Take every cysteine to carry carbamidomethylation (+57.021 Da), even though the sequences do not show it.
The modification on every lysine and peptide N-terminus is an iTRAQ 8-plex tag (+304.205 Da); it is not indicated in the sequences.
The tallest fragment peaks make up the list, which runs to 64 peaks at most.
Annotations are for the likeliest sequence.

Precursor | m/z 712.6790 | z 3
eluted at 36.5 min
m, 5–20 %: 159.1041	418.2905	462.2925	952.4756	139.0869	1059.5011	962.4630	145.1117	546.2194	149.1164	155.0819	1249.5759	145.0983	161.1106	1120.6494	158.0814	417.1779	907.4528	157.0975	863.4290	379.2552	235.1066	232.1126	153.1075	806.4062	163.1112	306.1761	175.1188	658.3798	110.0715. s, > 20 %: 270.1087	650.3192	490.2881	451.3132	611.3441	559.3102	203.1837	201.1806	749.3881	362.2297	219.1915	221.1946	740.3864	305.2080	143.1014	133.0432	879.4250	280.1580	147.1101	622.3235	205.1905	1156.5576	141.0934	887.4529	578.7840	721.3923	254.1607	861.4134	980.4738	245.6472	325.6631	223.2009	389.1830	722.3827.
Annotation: none
Best match: unknown
Neutral mass: 2135.015 Da

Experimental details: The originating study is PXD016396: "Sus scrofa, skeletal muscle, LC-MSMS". Sample source (organism): Sus scrofa domesticus. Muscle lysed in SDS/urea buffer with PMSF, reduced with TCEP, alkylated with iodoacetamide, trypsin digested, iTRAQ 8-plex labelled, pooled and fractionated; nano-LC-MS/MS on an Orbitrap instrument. The sample: run type: fraction series; strain: Duroc x Landrace x Large White crossbred; material: longissimus dorsi skeletal muscle; multiplexed diets: control (1.31% lysine), lysine deficiency (0.83% lysine), lysine rescue, pooled reference; fraction: 8. Proteins were proteolysed with trypsin. Spectra were acquired by HCD fragmentation; the instrument was Orbitrap Fusion.